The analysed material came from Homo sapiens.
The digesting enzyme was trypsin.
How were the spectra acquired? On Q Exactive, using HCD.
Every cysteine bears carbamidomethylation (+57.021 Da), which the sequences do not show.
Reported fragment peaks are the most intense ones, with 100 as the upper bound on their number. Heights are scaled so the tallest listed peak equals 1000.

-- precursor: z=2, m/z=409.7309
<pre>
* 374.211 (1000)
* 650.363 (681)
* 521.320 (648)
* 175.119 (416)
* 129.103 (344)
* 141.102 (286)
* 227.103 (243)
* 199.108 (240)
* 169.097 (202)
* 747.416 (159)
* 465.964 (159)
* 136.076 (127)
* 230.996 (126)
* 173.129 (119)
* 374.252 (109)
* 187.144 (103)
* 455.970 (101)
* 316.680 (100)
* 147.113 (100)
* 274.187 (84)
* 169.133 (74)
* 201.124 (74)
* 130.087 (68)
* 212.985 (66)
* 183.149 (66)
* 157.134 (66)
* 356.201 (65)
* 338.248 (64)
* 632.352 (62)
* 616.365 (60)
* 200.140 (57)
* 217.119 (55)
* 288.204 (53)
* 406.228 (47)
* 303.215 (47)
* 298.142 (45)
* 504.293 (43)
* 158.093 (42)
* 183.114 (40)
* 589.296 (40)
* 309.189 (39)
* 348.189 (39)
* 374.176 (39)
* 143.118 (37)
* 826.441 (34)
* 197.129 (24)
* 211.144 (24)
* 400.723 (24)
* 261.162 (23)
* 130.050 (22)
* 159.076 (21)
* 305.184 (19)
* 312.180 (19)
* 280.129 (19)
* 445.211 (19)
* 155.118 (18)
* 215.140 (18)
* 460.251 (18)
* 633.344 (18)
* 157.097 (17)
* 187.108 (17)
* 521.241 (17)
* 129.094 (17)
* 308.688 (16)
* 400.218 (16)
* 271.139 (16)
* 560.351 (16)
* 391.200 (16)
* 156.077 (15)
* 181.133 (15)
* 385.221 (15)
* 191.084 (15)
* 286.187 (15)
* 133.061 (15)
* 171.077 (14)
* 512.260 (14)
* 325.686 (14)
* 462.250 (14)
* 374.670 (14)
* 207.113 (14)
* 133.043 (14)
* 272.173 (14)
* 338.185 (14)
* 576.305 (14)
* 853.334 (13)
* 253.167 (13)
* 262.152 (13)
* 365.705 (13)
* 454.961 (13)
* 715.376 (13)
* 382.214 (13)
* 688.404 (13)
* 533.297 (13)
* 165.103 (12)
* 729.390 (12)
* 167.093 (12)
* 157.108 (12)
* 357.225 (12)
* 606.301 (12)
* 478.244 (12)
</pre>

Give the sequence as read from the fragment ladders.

For the precursor at m/z 409.7309 in charge state 2+, the neutral mass is 817.447 Da.

Series: y; read from: C-terminus; start: water plus a proton (19.018):
y1 175.119: +156.101 = R
y2 303.215: +128.096 = K
y3 374.252: +71.037 = A
y4 521.320: +147.068 = F
y5 650.363: +129.043 = E
y6 747.416: +97.053 = P
Between the last y ion and the whole peptide (MH+): 71.04 = A

b ions: N-terminus first, starting mass one proton (1.007):
b2 169.097: +168.090 = a gap that may be A + P (this step gives no order)
b3 298.142: +129.045 = E
b4 445.211: +147.069 = F
Interval from the last b ion to the full peptide (MH+ less H2O): 355.23 = a gap, not read here

The peptide matched here is APEFAKR; its mass is calculated as 817.445 Da.

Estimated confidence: 99%
Fragment matches: y1+ 175.119; y2+ 303.215; y3+ 374.252; y4+ 521.320; y4++ 261.162; y5+ 650.363; y5++ 325.686; y6+ 747.416; y6++ 374.211; b2+ 169.097; b3+ 298.142; b4+ 445.211; y1-H2O+ 157.108; y1-NH3+ 158.093; y2-NH3+ 286.187; y3-NH3+ 357.225; y4-NH3+ 504.293; y5-H2O+ 632.352; y5-H2O++ 316.680; b3-H2O+ 280.129; a2+ 141.102; precursor-H2O++ 400.723; int. PE-CO 199.108; int. AK 200.140; int. PE 227.103